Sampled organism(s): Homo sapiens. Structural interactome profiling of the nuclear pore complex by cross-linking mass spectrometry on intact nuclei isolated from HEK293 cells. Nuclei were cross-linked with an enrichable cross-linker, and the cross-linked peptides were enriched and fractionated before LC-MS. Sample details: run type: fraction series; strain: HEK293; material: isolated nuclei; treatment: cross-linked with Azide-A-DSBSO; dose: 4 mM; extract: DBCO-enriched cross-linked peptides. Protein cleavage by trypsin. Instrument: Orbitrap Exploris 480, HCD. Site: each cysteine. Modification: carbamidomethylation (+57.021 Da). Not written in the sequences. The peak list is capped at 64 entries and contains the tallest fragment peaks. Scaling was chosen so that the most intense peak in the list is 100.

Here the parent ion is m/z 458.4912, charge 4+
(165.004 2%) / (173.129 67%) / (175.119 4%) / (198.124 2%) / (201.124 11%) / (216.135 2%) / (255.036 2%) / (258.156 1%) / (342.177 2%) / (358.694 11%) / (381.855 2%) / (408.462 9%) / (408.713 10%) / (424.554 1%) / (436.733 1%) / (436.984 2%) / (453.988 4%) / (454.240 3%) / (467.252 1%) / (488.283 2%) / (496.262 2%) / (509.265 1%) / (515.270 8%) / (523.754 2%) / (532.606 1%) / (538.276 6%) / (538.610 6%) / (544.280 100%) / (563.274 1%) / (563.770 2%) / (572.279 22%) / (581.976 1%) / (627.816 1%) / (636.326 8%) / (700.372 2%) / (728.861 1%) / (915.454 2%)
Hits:
* SISGSKKPTNDSNPSRR (prob. 0.99)
Modifications: none; Monoisotopic mass: 1829.9344 Da; Mass error: +0.7 ppm; Bonds covered: 11 of 16; From protein: Protein SPT2 homolog (SPTY2D1, Q68D10); Protein positions: 411-427; Taxon: Homo sapiens
Fragment matches: 175.119 [y1], 258.156 [y4++], 358.694 [y6++], 523.754 [y9++], 572.279 [y10++], 381.855 [y10+++], 636.326 [y11++], 424.554 [y11+++], 700.372 [y12++], 467.252 [y12+++], 496.262 [y13+++], 515.270 [y14+++], 544.280 [y15+++], 408.462 [y15++++], 581.976 [y16+++], 436.733 [y16++++], 201.124 [b2], 563.274 [y10-H2O++], 563.770 [y10-NH3++], 627.816 [y11-NH3++], 173.129 [a2], 453.988 [parent-H2O++++], 454.240 [parent-NH3++++], 198.124 [int(SK-H2O)], 216.135 [int(SK)], 408.713 [y15++++ isotope]